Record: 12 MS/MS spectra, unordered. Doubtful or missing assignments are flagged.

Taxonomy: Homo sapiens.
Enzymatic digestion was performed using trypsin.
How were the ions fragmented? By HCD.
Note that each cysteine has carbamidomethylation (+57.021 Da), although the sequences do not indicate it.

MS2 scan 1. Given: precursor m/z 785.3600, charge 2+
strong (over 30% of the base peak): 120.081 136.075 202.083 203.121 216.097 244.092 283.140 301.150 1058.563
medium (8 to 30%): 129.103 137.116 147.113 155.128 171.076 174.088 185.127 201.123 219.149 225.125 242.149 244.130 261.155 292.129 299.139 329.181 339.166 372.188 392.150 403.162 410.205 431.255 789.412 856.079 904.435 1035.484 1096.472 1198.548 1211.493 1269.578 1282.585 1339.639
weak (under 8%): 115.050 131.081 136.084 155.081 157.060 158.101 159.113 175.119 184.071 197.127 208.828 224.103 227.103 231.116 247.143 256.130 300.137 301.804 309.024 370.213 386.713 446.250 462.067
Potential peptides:
- NSVAYMDQ[Deamidated]QTGNLK, probability 0.55
- NSVAYMDQQ[Deamidated]TGNLK, probability 0.30
Source protein: Collagen alpha-1(I) chain (COL1A1, P02452)
Species: Homo sapiens
Annotated peaks (best match): 136.075 imm Y | 301.150 b3 | 202.083 b2 | 283.140 b3-H2O | 129.103 y1-H2O | 1269.578 y11 | 1035.484 y9 | 174.088 a2 | 904.435 y8 | 1198.548 y10 | 372.188 b4 | 147.113 y1 | 789.412 y7 | 184.071 b2-H2O

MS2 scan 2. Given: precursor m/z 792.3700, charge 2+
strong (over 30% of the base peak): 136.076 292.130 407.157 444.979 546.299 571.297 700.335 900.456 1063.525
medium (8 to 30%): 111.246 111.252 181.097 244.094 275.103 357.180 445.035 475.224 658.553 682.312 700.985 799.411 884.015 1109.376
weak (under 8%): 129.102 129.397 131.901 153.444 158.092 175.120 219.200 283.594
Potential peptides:
- YQDLYTVEPNNAR as its M+1 isotope, probability 0.90
Source protein: Voltage-dependent calcium channel subunit alpha-2/delta-1 (CACNA2D1, P54289)
Species: Homo sapiens
Residues the ladder does not order: Y1-Q2, P9-A12
Annotated peaks: 571.297 y5 | 136.076 imm Y | 407.157 b3 | 1063.525 y9 | 900.456 y8 | 700.335 y6 | 292.130 b2 | 244.094 internal-QD | 799.411 y7 | 357.180 internal-QDL | 275.103 b2-NH3 | 175.120 y1 | 158.092 y1-NH3

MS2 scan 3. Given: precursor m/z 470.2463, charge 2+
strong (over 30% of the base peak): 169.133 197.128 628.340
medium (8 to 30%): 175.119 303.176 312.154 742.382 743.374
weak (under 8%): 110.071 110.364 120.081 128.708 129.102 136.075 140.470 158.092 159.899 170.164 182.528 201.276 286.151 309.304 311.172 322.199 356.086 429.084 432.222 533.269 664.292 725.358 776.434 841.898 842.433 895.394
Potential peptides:
- PVN[Deamidated]PVEQR, probability 0.99
Source protein: Complement C1r subcomponent (C1R, P00736)
Species: Homo sapiens
Residues the ladder does not order: P4-V5
Annotated peaks: 169.133 a2 | 628.340 y5 | 197.128 b2 | 743.374 y6 | 303.176 y2 | 312.154 b3 | 175.119 y1 | 725.358 y6-H2O | 842.433 y7 | 432.222 y3 | 286.151 y2-NH3 | 158.092 y1-NH3

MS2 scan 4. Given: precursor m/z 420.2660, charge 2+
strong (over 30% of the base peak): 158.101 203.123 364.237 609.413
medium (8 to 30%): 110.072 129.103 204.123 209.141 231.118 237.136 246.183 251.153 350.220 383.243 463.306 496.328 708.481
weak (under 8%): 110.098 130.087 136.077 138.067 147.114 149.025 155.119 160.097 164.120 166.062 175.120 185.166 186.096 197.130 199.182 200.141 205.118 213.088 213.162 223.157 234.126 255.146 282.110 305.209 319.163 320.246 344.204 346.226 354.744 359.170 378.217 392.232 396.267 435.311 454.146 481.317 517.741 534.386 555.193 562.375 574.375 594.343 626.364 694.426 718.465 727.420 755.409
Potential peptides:
- MVLLHVK, probability 0.99
Source protein: Cilia- and flagella-associated protein 298 (CFAP298, P57076)
Species: Homo sapiens
Residues the ladder does not order: none
Annotated peaks: 203.123 a2 | 609.413 y5 | 364.237 internal-LLH | 383.243 y3 | 129.103 y1-H2O | 463.306 internal-VLLH | 708.481 y6 | 110.072 imm H | 231.118 b2 | 496.328 y4 | 237.136 internal-HV | 209.141 internal-HV-CO | 251.153 internal-LH | 246.183 y2 | 350.220 internal-LHV | 147.114 y1 | 130.087 y1-NH3 | 344.204 b3 | 185.166 internal-VL-CO | 305.209 y5++ | 213.162 internal-VL | 223.157 internal-LH-CO | 354.744 y6++ | 594.343 b5

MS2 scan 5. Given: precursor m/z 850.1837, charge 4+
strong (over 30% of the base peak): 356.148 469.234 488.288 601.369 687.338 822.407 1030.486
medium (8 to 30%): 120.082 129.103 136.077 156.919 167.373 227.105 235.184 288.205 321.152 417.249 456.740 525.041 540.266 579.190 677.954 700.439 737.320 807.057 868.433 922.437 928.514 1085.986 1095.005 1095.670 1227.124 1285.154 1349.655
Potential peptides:
- IKEELIAQGLLESEDRPAEDSEDEVLAELR as its M+1 isotope, probability 0.90
Source protein: Transcriptional adapter 3 (TADA3, O75528)
Species: Homo sapiens
Residues the ladder does not order: I1-L10, S13-E14, D15-E22, D23-E24, L29-R30
Annotated peaks: 601.369 y5 | 488.288 y4 | 687.338 y18+++ | 1030.486 y18++ | 1085.986 y19-H2O++ | 1095.005 y19++ | 417.249 y3 | 1227.124 b22++ | 288.205 y2 | 700.439 y6 | 1095.670 b10 | 922.437 y16++

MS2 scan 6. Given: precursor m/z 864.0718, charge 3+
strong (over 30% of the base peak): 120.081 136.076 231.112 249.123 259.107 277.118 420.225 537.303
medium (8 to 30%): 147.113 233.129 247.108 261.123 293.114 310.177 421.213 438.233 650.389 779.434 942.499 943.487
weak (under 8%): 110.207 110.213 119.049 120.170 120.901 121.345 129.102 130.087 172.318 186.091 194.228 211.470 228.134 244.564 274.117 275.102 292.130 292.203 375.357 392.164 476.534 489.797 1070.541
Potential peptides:
- EFIPYMANEYNFQYELVQYK as its M+1 isotope, probability 0.90
Source protein: UDP-glucose:glycoprotein glucosyltransferase 1 (UGGT1, Q9NYU2)
Species: Homo sapiens
Residues the ladder does not order: E1-F2, I3-F12
Annotated peaks: 249.123 a2 | 277.118 b2 | 136.076 imm Y | 420.225 y3-H2O | 259.107 b2-H2O | 120.081 imm F | 537.303 y4 | 233.129 internal-PY-CO | 779.434 y6 | 438.233 y3 | 261.123 internal-PY | 310.177 y2 | 650.389 y5 | 421.213 y3-NH3 | 942.499 y7 | 293.114 internal-EY | 147.113 y1 | 228.134 internal-VQ | 1070.541 y8 | 130.087 y1-NH3 | 129.102 y1-H2O | 292.130 internal-QY | 392.164 internal-PYM | 275.102 internal-EY-H2O

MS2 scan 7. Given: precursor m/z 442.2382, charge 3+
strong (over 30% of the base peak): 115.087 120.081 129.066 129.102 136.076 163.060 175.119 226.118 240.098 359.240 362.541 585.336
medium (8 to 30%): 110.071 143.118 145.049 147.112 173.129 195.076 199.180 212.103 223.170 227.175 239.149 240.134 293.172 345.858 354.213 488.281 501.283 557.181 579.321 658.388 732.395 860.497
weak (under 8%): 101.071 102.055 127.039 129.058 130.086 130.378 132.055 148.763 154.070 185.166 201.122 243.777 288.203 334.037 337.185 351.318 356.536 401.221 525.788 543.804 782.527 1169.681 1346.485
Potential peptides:
- [Gln->pyro-Glu]-QQPQKFPEALR, probability 0.99
Source protein: Integrin alpha-M (ITGAM, P11215)
Species: Homo sapiens
Residues the ladder does not order: Q1-Q2, P3-Q4
Annotated peaks: 120.081 imm F | 585.336 y5 | 240.098 b2 | 175.119 y1 | 362.541 y9+++ | 359.240 y3 | 212.103 a2 | 860.497 y7 | 732.395 y6 | 488.281 y4 | 293.172 y5++ | 354.213 internal-PQK | 501.283 internal-PQKF | 102.055 imm E | 288.203 y2 | 101.071 imm Q

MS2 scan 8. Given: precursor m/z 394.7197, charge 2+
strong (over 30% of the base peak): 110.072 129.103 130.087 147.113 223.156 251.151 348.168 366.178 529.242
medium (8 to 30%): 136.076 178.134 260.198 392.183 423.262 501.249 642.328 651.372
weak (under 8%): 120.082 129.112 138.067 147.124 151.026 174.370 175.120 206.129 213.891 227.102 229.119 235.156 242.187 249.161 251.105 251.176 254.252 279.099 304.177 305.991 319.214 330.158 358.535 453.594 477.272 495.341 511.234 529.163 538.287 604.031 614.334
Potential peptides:
- HLDYLK, probability 0.98
Source protein: DEP domain-containing protein 1A (DEPDC1, Q5TB30)
Species: Homo sapiens
Residues the ladder does not order: none
Annotated peaks: 110.072 imm H | 130.087 y1-NH3 | 348.168 b3-H2O | 129.103 y1-H2O | 147.113 y1 | 251.151 b2 | 529.242 b4 | 223.156 a2 | 366.178 b3 | 136.076 imm Y | 651.372 y5 | 392.183 internal-LDY | 260.198 y2 | 423.262 y3 | 501.249 a4 | 642.328 b5 | 538.287 y4 | 614.334 a5 | 279.099 internal-DY | 251.105 internal-DY-CO | 511.234 b4-H2O | 242.187 y2-H2O | 229.119 internal-LD

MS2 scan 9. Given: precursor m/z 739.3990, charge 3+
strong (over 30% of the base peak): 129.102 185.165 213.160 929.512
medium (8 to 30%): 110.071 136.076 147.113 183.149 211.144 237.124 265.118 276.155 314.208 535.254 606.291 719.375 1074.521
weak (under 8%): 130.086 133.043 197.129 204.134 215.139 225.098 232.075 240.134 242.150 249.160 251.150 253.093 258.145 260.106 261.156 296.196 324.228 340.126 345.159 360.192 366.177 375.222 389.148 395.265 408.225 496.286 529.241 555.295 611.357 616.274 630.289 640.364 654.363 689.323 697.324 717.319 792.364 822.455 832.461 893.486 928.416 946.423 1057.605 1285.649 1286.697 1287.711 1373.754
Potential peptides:
- VITYLDHSTQKPLIACVEK as its M+1 isotope, probability 0.90
Source protein: Cullin-4A (CUL4A, Q13619)
Species: Homo sapiens
Residues the ladder does not order: V1-I2, Y4-H7, S8-Q10
Annotated peaks: 185.165 a2 | 129.102 y1-H2O | 929.512 y8 | 213.160 b2 | 237.124 internal-TY-CO | 606.291 y5 | 719.375 y6 | 183.149 internal-PL-CO | 110.071 imm H | 211.144 internal-PL | 147.113 y1 | 314.208 b3 | 265.118 internal-TY | 535.254 y4 | 136.076 imm Y | 276.155 y2 | 1373.754 y12 | 130.086 y1-NH3 | 258.145 y2-H2O | 375.222 y3 | 253.093 internal-DH | 296.196 b3-H2O | 408.225 y7-NH3++ | 832.461 y7 | 232.075 internal-AC | 1057.605 y9 | 324.228 internal-PLI | 225.098 internal-HS | 654.363 internal-PLIACV | 366.177 internal-LDH | 215.139 internal-IT | 340.126 internal-DHS | 345.159 internal-IAC | 555.295 internal-PLIAC | 395.265 internal-PLIA | 529.241 internal-YLDH | 389.148 internal-CVE | 197.129 internal-IT-H2O | 133.043 imm C(cam) | 360.192 y6++ | 260.106 internal-CV

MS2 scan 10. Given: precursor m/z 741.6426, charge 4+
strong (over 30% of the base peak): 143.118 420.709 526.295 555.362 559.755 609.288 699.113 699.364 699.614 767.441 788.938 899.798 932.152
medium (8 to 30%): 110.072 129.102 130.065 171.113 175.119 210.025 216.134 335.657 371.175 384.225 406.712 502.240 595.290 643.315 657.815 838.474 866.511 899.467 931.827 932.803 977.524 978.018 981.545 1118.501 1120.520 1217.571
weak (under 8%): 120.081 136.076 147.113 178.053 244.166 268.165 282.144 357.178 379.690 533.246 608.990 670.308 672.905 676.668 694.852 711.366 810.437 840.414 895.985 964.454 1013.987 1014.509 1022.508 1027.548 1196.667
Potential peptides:
- GLPPSNHHAVYDVPPSVSKDVPDGPLLR, probability 0.90
Source protein: Breast cancer anti-estrogen resistance protein 1 (BCAR1, P56945)
Species: Homo sapiens
Residues the ladder does not order: G1-L2, P4-H8, A9-V10, P14-V17, S18-K19, P22-D23, G24-L27
Annotated peaks: 788.938 y15++ | 143.118 a2 | 699.364 y26++++ M+1 | 699.614 y26++++ M+2 | 526.295 y15+++ | 767.441 y7 | 555.362 y5 | 899.798 y25+++ M+1 | 420.709 b8++ | 699.113 y26++++ | 171.113 b2 | 931.827 y26+++ | 978.018 y18++ M+1 | 899.467 y25+++ | 981.545 y9 | 838.474 y16++ | 384.225 y7++ | 977.524 y18++ | 866.511 y8 | 175.119 y1 | 216.134 internal-SK | 110.072 imm H | 533.246 internal-PPSNH | 895.985 y17++ | 840.414 b8 | 1196.667 y11 | 136.076 imm Y | 670.308 internal-PPSNHH | 282.144 internal-PPS | 268.165 b3

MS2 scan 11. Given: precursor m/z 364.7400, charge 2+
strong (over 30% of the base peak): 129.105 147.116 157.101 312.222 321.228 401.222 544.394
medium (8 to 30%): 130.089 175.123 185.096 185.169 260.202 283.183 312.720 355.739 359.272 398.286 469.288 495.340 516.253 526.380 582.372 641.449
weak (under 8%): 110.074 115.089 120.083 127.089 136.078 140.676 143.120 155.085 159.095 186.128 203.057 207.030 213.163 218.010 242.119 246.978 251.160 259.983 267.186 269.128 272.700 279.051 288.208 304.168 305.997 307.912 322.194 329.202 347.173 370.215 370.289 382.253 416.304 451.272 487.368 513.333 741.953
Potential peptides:
- SPGKVLK, probability 0.90
Source protein: Triadin (TRDN, Q13061)
Species: Homo sapiens
Residues the ladder does not order: none
Annotated peaks: 321.228 y6++ | 544.394 y5 | 129.105 y1-H2O | 157.101 a2 | 147.116 y1 | 130.089 y1-NH3 | 641.449 y6 | 185.096 b2 | 355.739 prec-H2O++ | 582.372 b6 | 469.288 b5 | 359.272 y3 | 260.202 y2 | 272.700 y5++ | 487.368 y4 | 451.272 b5-H2O | 370.215 b4 | 242.119 b3

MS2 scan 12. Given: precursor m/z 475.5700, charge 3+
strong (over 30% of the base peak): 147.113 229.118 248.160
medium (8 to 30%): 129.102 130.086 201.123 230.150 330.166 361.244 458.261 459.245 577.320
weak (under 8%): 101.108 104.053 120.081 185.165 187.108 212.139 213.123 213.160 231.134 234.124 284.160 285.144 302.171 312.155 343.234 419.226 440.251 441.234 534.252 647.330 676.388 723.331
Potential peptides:
- MNFKQELN[Deamidated]GNTK, probability 0.65
- MNFKQELNGN[Deamidated]TK, probability 0.20
Source protein: Apolipoprotein B-100 (APOB, P04114)
Species: Homo sapiens
Annotated peaks (best match): 248.160 y2 | 147.113 y1 | 229.118 internal-LN[Deamidated] | 201.123 internal-LN[Deamidated]-CO | 129.102 y1-H2O | 230.150 y2-H2O | 130.086 y1-NH3 | 104.053 imm M | 534.252 y5 | 647.330 y6 | 120.081 imm F | 419.226 y4 | 101.108 imm K | 231.134 y2-NH3